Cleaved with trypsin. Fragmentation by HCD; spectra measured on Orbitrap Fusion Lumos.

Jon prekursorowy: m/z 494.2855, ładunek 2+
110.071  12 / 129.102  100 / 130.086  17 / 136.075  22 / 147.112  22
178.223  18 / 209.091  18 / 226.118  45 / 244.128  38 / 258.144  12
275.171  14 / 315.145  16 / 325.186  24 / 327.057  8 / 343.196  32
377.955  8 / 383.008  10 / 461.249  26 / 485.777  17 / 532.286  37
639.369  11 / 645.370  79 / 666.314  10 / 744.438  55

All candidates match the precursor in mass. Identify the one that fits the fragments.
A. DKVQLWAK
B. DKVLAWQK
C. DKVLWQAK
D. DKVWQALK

Answer B: DKVLAWQK. For the b and y ions, the match counts are 5 for A, 8 for B, 6 for C and 5 for D.

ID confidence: 0.99
Peak assignments: 129.102 is y1-H2O; 130.086 is y1-NH3; 147.112 is y1; 226.118 is b2-H2O; 244.128 is b2; 258.144 is y2-NH3; 275.171 is y2; 315.145 is internal WQ; 325.186 is b3-H2O; 343.196 is b3; 461.249 is y3; 532.286 is y4; 645.370 is y5; 744.438 is y6